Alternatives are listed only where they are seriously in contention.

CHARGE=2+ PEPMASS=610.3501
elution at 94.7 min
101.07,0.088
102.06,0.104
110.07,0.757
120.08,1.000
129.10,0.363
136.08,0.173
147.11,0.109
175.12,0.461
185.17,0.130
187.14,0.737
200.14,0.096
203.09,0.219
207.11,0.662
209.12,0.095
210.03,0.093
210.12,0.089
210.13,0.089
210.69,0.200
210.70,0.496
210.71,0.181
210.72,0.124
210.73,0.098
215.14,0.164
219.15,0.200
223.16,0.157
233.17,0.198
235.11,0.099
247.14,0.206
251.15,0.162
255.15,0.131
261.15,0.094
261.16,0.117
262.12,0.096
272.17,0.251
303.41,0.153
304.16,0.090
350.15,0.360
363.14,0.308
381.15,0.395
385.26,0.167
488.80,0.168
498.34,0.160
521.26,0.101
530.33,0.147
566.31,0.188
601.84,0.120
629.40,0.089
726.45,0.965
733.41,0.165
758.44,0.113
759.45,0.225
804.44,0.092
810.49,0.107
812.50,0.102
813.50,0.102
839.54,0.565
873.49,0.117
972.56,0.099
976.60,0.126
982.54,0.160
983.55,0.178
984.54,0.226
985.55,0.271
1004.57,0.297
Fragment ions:
mz,ion
102.06,a1
110.07,imm(H)
175.12,y1
255.15,y2-NH3
272.17,y2
363.14,b3-H2O
381.15,b3
385.26,y3
488.80,y8^2
498.34,y4
601.84,precursor-NH3^2
726.45,y6
839.54,y7
976.60,y8
Putative peptide: ENHIDLIIPR
Certainty: 0.90
PTMs: none | Formula: C54H90N16O16 | Explained intensity: 32% | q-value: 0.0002 | Species: Drosophila melanogaster | Precursor neutral mass: 1218.686 Da | Peptide ends: one end was not made by the enzyme | Residues whose order the peaks leave open: E1-N2, D5-L6

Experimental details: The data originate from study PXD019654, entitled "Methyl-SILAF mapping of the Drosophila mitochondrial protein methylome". Taxonomy: Drosophila melanogaster. The digesting enzyme was trypsin. The technique used to fragment the peptides was HCD.